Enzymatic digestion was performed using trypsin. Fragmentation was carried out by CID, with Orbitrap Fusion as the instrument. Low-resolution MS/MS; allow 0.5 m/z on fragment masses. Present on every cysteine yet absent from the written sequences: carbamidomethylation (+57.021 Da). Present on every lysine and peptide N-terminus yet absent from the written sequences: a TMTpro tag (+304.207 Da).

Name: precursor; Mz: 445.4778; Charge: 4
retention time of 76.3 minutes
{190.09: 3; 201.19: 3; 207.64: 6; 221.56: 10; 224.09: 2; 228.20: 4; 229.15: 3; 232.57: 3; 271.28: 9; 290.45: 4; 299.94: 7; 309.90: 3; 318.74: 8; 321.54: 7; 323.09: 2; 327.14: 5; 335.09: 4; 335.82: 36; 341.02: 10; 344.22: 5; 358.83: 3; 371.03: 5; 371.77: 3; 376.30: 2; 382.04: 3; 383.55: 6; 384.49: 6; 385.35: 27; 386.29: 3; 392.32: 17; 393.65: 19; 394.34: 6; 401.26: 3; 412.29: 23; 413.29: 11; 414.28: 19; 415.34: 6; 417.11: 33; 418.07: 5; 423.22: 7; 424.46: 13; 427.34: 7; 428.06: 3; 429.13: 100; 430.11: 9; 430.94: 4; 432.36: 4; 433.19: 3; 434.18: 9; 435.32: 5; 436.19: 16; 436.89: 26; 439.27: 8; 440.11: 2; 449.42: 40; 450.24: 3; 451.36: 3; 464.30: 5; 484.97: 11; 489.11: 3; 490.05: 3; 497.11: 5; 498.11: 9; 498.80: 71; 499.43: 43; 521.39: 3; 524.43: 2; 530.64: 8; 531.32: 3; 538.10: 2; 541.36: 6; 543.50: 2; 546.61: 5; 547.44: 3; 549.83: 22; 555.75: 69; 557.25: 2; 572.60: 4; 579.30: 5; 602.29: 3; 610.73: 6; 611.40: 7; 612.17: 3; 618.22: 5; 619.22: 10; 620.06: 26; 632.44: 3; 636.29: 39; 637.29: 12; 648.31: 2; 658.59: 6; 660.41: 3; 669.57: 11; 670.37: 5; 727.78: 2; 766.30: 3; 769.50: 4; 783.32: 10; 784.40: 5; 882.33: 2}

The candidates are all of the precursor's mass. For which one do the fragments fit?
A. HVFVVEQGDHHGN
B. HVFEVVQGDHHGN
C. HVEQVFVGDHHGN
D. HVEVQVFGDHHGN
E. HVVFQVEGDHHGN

Choose D, HVEVQVFGDHHGN. Matched b and y fragment ions: 23 for A, 23 for B, 24 for C, 29 for D and 23 for E.

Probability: 99%
Peak labels: b6^2 = 498.80, y10^2 = 555.75, b5^2 = 449.42, y6 = 636.29, b3^2 = 335.82, b4^2 = 385.35, y11^2 = 620.06, b12^3 = 549.83, a1 = 414.28, y7^2 = 392.32, y6 iso1 = 637.29, y12^2 = 669.57, b1^2 = 221.56, y7 = 783.32, b2^2 = 271.28, b2 = 541.36, y4 = 464.30, y5 = 579.30, y7 iso1 = 784.40, y3 = 327.14, b4 = 769.50, y2 = 190.09, y8 = 882.33